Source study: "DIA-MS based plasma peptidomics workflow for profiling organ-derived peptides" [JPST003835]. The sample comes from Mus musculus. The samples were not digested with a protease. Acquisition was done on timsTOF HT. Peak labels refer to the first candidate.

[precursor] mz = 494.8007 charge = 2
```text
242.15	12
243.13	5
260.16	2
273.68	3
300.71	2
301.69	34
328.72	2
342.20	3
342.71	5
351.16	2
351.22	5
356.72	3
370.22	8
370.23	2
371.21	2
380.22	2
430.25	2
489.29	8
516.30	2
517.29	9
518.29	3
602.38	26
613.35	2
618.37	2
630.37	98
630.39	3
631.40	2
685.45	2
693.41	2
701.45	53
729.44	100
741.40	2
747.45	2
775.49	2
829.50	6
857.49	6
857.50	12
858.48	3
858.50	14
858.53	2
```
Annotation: y2 = 260.16, y6 = 775.49, b4 = 370.22, b5 = 517.29, b6 = 630.37, b7 = 729.44, b8 = 857.50, y3-NH3 = 342.20, b6-NH3 = 613.35, b7-NH3++ = 356.72, a5 = 489.29, a6 = 602.38, a7 = 701.45, a8 = 829.50
What it could be:
1. GGVRFLVQL - 0.99
PTMs: none; Formula: C46H77N13O11; Precursor mass error: +0.3 ppm; Intensity explained: 73%; Protein: Malonyl-CoA decarboxylase, mitochondrial (Mlycd, Q99J39); Position in protein: 148-156; Species: Mus musculus; Precursor neutral mass: 987.587 Da; Residues whose order the peaks leave open: G1-V3